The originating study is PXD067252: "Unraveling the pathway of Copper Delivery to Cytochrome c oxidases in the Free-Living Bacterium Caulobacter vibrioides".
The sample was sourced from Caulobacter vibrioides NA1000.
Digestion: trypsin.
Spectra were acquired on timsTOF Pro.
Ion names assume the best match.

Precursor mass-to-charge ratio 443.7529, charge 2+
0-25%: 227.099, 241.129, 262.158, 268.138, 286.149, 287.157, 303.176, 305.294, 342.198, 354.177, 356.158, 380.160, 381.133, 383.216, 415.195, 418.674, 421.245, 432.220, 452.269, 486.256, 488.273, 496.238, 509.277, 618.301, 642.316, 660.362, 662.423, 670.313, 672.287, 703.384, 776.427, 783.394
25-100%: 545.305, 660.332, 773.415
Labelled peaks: 303.176 -> y2 | 432.220 -> y3 | 545.305 -> y4 | 660.332 -> y5 | 773.415 -> y6 | 342.198 -> b3 | 286.149 -> y2-NH3 | 415.195 -> y3-NH3 | 642.316 -> y5-H2O
Candidate: LIDLEQR
Probability correct: 99%
Modified residues: none
Calculated monoisotopic mass: 885.4920 Da
Intensity explained: 74%
Cleavages seen: 5 of 6
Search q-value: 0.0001
Protein: Aminoacyl peptidase (CCNA_02753, A0A0H3C9W9)
Species: Caulobacter vibrioides
Stretches of unproven order: Q6-R7